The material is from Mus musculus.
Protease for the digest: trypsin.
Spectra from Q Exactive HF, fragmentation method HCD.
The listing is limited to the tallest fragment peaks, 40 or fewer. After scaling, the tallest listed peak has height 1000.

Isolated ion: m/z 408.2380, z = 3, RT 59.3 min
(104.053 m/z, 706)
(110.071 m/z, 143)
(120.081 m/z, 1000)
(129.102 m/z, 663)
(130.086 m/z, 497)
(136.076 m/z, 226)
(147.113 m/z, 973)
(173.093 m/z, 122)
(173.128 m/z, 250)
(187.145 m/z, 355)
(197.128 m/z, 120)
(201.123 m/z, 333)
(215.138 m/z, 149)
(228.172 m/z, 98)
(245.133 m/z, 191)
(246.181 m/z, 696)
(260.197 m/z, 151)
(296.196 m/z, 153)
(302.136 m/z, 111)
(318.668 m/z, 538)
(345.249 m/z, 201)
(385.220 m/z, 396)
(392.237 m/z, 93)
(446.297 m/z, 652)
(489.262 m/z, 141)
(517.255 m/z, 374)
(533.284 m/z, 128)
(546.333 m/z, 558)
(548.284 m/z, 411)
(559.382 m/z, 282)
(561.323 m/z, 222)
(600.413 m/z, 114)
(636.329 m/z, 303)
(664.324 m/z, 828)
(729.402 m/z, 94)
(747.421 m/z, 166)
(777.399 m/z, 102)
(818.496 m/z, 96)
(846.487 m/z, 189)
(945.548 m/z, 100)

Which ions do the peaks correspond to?
147.113 y1 | 246.181 y2 | 345.249 y3 | 173.128 y3++ | 446.297 y4 | 559.382 y5 | 546.333 y10++ | 517.255 b5 | 664.324 b6 | 489.262 b9++ | 129.102 y1-H2O | 130.086 y1-NH3 | 228.172 y2-H2O | 215.138 y4-NH3++ | 636.329 a6 | 173.093 internal TA | 201.123 internal TV | 104.053 immonium M | 120.081 immonium F

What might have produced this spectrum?
* MGRTAFLTVVK (prob. 0.99)

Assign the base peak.
m/z 120.081 is immonium F: the immonium ion of phenylalanine.

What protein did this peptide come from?
Calmodulin-regulated spectrin-associated protein 2 (Camsap2, Q8C1B1), residues 767 to 777.

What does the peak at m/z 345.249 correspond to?
At m/z 345.249 the ion is y3, which denotes the last 3 residues (VVK), charge 1+.